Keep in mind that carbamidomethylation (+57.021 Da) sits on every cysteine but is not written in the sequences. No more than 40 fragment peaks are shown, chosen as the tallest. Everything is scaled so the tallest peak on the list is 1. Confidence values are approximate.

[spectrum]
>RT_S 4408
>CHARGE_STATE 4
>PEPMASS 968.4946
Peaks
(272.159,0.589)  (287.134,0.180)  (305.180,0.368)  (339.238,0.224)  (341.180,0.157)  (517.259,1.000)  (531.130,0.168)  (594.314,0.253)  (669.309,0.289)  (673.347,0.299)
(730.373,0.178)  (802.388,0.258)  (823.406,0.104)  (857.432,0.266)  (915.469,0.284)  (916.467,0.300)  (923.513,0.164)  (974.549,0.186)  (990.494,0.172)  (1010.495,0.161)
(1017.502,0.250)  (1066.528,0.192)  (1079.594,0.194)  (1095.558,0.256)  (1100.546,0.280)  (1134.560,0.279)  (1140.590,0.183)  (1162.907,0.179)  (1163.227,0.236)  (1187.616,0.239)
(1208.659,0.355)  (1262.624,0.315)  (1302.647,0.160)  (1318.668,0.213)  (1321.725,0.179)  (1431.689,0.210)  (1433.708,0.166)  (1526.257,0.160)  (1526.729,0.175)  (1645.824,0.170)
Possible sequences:
- LASLSTTFSNNVLDETKAFSVTIEDGSKLEGVPDSAK [90%]
Modifications: none; Formula: C168H272N42O62; Theoretical neutral mass: 3869.9422 Da; Precursor error: +1.8 ppm; Intensity explained: 51%; Bond coverage: 15 of 36; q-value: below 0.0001; Protein: oligopeptidase A (PTTT1_LOCUS2344, A0A8J9RZ95); Organism: Phaeodactylum tricornutum; Measured neutral mass: 3869.949 Da; Order not shown by the fragments: L1-S3, S5-T7, S9-V12, L13-F19, S20-V21, T22-I23, G26-K28, G31-V32, P33-D34, S35-K37
Peak assignments:
  272.16 b3
  305.18 y3
  517.26 y5
  594.31 y12++
  673.35 y7
  802.39 y8
  823.41 y16++
  915.47 y9
  916.47 y18++
  1017.50 y29+++
  1066.53 y30+++
  1162.91 y33+++
  1187.62 y12
  1302.65 y13
  1318.67 y25++
  1431.69 y14
  1645.82 y16

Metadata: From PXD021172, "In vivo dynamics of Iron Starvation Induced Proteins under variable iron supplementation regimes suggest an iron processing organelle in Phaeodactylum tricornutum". organism=Phaeodactylum tricornutum. Conditions of this sample: material: cells. Proteolytic enzyme: trypsin. The measurements were made on Q Exactive Plus.